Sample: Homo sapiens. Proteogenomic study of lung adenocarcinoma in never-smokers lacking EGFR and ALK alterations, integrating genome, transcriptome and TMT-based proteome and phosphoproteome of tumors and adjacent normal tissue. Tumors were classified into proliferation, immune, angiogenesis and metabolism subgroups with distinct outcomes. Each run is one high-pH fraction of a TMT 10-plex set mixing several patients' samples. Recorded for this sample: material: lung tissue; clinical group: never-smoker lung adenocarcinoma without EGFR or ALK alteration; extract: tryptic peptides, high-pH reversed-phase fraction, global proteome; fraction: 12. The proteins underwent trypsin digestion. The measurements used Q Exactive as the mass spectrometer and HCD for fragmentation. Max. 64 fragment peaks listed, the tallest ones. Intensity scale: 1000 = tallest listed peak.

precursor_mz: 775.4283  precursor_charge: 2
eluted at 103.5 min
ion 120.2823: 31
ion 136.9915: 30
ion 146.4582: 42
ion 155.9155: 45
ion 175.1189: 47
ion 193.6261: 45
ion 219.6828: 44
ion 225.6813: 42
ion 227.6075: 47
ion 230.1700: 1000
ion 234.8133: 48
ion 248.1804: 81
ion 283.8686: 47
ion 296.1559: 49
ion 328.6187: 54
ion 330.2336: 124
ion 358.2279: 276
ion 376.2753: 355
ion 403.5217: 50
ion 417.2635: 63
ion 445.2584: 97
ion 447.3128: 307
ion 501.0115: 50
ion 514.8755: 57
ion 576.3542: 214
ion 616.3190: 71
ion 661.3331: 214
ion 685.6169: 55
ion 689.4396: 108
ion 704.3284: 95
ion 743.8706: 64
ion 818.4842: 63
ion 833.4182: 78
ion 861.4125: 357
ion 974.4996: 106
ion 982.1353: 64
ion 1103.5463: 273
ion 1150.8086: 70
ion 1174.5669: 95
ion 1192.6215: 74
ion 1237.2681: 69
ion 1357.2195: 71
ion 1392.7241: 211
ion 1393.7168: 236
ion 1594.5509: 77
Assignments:
- 376.2753: y1
- 447.3128: y2
- 576.3542: y3
- 689.4396: y4
- 818.4842: y5
- 1192.6215: y9
- 358.2279: b1
- 445.2584: b2
- 661.3331: b4
- 861.4125: b6
- 974.4996: b7
- 1103.5463: b8
- 1174.5669: b9
- 330.2336: a1
- 417.2635: a2
- 833.4182: a6
- 230.1700: whole tag
Candidates, best first:
1. [+229.1629]-QSSEAEIQ[+0.9840]AK[+229.1629] | near certain, 99%
Modifications: a TMT 6/10/11-plex tag on the N-terminus, deamidation on Q8 and a TMT 6/10/11-plex tag on K10
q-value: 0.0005
From protein: Plectin (PLEC, Q15149)
Position in protein: 1564-1573
Species: Homo sapiens
Precursor neutral mass: 1548.842 Da
Stretches of unproven order: S3-E4